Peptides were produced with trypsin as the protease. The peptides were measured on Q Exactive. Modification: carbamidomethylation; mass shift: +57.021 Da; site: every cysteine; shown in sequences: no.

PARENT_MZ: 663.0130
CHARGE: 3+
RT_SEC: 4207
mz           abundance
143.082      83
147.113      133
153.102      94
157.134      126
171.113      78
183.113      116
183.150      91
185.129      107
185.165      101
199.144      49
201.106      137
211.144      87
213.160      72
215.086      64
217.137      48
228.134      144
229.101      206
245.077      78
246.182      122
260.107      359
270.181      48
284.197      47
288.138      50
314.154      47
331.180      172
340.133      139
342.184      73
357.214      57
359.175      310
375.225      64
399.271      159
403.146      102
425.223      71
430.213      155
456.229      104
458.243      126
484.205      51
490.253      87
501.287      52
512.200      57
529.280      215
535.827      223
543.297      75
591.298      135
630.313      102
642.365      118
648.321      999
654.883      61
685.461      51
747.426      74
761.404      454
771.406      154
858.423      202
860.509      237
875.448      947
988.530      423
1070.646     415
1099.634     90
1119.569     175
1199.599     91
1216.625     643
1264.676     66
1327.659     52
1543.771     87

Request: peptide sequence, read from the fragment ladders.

Converting the precursor at m/z 663.0130 (3+) to neutral mass gives 1986.017 Da.

Beginning at water plus a proton (19.018), read the y ions from the C-terminus:
y1 147.113: +128.095 = K
y2 246.182: +99.069 = V
y3 375.225: +129.043 = E
y4 490.253: +115.028 = D
y5 591.298: +101.045 = T
y6 648.321: +57.023 = G
y7 761.404: +113.083 = L/I
y8 875.448: +114.044 = N
y9 988.530: +113.082 = L/I
y10 1119.569: +131.039 = M
y11 1216.625: +97.056 = P
Beyond the last y ion, up to the whole peptide (MH+): 770.40 = a stretch of undetermined residues

b-ion ladder, read starting at the N-terminus, from a single proton (1.007):
b ion 260.107: +259.100 = a gap that could be C(+57.02) + V, or M + Q
b ion 359.175: +99.068 = V
b ion 458.243: +99.068 = V
b ion 529.280: +71.037 = A
b ion 642.365: +113.085 = L/I
b ion 771.406: +129.041 = E

These singly charged ions give only part of the sequence: [gap 259.100]VVALEPMLNLGTDEVK. L = Leu or Ile.

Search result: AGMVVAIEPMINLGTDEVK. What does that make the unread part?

AGM weighs 259.099, for the gap of 259.100.
Calculated mass 1986.017 Da; observed 1986.017 Da.

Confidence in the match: confident
Peak assignments: [(147.11, "y1"), (157.13, "int(AI-CO)"), (171.11, "int(VA)"), (185.13, "int(AI)"), (199.14, "int(VV)"), (201.11, "int(PM-CO)"), (228.13, "int(IN)"), (229.10, "int(PM)"), (245.08, "int(DE)"), (246.18, "y2"), (260.11, "b3"), (270.18, "int(VVA)"), (284.20, "int(VAI)"), (288.14, "int(GMV)"), (331.18, "a4"), (342.18, "int(PMI)"), (357.21, "y3-H2O"), (359.18, "b4"), (375.23, "y3"), (403.15, "int(GTDE)"), (456.23, "int(PMIN)"), (458.24, "b5"), (490.25, "y4"), (501.29, "a6"), (529.28, "b6"), (591.30, "y5"), (630.31, "y6-H2O"), (642.37, "b7"), (648.32, "y6"), (761.40, "y7"), (771.41, "b8"), (858.42, "y8-NH3"), (875.45, "y8"), (988.53, "y9"), (1119.57, "y10"), (1199.60, "y11-NH3"), (1216.63, "y11"), (1327.66, "y12-H2O")]